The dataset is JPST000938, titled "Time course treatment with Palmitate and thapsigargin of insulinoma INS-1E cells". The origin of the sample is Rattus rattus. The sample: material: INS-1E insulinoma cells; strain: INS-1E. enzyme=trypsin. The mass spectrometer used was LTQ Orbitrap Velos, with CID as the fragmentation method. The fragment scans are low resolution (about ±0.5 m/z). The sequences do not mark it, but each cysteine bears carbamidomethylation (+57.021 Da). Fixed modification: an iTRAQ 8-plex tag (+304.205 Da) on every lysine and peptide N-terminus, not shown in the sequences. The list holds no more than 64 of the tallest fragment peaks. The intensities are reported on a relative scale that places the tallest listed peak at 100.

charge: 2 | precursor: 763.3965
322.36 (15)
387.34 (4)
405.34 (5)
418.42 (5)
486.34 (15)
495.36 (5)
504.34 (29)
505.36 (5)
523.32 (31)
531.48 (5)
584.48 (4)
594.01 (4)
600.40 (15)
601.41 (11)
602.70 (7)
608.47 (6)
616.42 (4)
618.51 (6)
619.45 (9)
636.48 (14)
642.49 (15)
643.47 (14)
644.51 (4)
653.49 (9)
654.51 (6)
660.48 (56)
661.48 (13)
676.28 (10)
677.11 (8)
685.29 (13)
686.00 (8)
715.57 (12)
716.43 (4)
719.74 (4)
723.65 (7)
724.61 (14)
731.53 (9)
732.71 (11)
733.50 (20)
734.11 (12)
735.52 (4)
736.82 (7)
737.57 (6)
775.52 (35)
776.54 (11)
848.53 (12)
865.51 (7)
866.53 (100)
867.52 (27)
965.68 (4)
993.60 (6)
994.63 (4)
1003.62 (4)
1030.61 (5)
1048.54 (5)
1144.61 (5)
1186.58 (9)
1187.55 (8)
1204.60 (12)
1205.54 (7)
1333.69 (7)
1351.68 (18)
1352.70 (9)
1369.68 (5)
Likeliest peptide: W(diox)IDDVRTER
Conf.: fairly confident, 90%
Molecular formula: C58[13C]7H104N19[15N]O22 | Calculated monoisotopic mass: 1524.7839 Da | Bonds covered: 7 of 8 | Observed mass: 1524.778 Da | Residues the ladder does not order: T7-E8
What each peak is:
y3 405.34
y5 660.48
y6 775.52
y8 1003.62
b1 523.32
b2 636.48
b4 866.53
b5 965.68
b8 1351.68
y3-H2O 387.34
y5-H2O 642.49
b2-H2O 618.51
b2-NH3 619.45
b3-H2O 733.50
b4-H2O 848.53
b8-H2O 1333.69
a1 495.36
a2 608.47
y5 iso1 661.48
y6 iso1 776.54
b4 iso1 867.52
b8 iso1 1352.70